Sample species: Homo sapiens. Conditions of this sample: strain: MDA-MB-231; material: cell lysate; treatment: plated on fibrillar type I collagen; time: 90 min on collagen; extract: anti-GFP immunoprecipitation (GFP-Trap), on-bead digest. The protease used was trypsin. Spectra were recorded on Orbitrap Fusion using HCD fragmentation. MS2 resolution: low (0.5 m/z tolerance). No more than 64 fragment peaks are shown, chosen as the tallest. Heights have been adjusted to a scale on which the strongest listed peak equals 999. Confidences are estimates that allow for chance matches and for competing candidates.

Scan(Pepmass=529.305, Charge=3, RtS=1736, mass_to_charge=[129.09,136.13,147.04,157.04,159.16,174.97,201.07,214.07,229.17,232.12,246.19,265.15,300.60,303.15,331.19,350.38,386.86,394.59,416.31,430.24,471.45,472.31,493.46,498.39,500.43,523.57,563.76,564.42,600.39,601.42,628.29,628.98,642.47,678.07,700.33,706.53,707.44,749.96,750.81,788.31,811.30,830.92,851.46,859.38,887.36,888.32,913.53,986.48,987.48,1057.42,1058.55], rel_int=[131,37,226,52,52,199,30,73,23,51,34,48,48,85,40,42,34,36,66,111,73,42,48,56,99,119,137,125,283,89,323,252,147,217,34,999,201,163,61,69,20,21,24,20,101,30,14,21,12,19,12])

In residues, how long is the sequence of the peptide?
15 residues in total.

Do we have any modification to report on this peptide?
None.

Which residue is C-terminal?
The residue is lysine (K).

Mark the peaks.
mz,ion
147.04,y1
303.15,y2
416.31,y3
265.15,y4^2
600.39,y5
300.60,y5^2
350.38,y6^2
913.53,y8
563.76,y10^2
628.29,y11^2
678.07,y12^2
706.53,y13^2
749.96,y14^2
500.43,y14^3
174.97,b2
232.12,b3
331.19,b4
788.31,b8
394.59,b8^2
887.36,b9
986.48,b10
1057.42,b11
642.47,b13^2
129.09,y1-18
157.04,b2-18
214.07,b3-18
523.57,precursor-18^3
601.42,y5 M+1
888.32,b9 M+1
987.48,b10 M+1
1058.55,b11 M+1

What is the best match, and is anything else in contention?
SSGVEGRDVVALIRK - 99%